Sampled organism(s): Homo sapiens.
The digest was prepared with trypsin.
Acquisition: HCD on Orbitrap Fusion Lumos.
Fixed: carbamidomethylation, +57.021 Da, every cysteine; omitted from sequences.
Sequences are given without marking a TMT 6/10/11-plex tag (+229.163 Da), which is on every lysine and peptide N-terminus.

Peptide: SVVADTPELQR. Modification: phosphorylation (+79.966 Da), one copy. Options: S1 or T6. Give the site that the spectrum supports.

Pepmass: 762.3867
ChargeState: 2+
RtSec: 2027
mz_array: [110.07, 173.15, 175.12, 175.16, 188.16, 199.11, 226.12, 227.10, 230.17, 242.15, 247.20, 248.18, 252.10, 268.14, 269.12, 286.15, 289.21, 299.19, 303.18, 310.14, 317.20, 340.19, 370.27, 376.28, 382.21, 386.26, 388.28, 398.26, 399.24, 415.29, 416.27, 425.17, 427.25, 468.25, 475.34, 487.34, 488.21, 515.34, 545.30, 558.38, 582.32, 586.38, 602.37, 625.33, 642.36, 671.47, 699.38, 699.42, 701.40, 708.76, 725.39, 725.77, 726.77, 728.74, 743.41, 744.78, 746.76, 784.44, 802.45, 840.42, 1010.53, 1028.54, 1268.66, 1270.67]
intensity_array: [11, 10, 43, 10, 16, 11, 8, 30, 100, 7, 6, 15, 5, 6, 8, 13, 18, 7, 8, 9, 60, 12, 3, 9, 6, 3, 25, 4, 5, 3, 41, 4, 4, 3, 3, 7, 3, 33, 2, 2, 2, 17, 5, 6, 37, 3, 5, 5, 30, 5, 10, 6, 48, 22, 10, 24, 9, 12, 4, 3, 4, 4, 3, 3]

The site is T6, that is, SVVADT[+79.9663]PELQR. The site that agrees with b1+ at 317.20, b3+ at 515.34 and b5+ at 701.40 is T6 and not S1.

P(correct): 0.99
Ions assigned:
175.12	y1+
199.11	internal PE-CO
227.10	internal PE
230.17	cleaved tag
242.15	internal LQ
286.15	y2-NH3+
289.21	a1+
303.18	y2+
317.20	b1+
340.19	internal PEL
388.28	a2+
398.26	b2-H2O+
399.24	y3-NH3+
416.27	b2+
468.25	internal PELQ
487.34	a3+
515.34	b3+
545.30	y4+
558.38	a4+
586.38	b4+
625.33	y5-NH3+
642.36	y5+
701.40	b5+
725.39	y6-H3PO4+
784.44	b6-H3PO4+
840.42	y7-H3PO4+
1010.53	b8-H3PO4+